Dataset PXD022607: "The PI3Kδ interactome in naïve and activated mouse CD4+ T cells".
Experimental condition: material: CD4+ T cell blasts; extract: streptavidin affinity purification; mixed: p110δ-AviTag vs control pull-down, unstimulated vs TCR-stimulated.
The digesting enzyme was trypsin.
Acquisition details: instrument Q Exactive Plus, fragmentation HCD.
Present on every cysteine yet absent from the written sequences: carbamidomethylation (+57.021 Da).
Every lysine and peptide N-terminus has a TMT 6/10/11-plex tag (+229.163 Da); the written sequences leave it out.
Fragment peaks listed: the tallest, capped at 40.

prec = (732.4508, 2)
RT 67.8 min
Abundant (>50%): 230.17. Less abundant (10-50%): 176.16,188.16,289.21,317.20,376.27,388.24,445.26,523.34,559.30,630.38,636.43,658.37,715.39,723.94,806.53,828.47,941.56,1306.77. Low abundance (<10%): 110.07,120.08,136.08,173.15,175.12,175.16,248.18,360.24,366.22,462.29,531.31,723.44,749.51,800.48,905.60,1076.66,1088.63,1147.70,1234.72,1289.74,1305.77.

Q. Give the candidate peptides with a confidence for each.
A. SAGNVGIIFK
Probability correct: 99%

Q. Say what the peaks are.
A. 230.17 whole tag | 559.30 b4 | 715.39 b6 | 523.34 y2 | 376.27 y1 | 828.47 b7 | 636.43 y3 | 317.20 b1 | 806.53 y5 | 658.37 b5 | 941.56 b8 | 388.24 b2 | 630.38 a5 | 445.26 b3 | 723.94 p-NH3^2 | 289.21 a1 | 800.48 a7 | 531.31 a4 | 360.24 a2 | 1088.63 b9 | 749.51 y4 | 905.60 y6 | 120.08 immonium F | 723.44 p-H2O^2 | 1147.70 y9 | 1076.66 y8

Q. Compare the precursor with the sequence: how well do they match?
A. By calculation the m/z is 732.4529, which means an error of -2.9 ppm.

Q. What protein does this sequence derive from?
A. Phosphatidylinositol 4,5-bisphosphate 3-kinase catalytic subunit delta isoform (Pik3cd, O35904), residues 769 to 778 (shared; other genes: 1).

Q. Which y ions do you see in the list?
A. y1, y2, y3, y4, y5, y6, y8 and y9.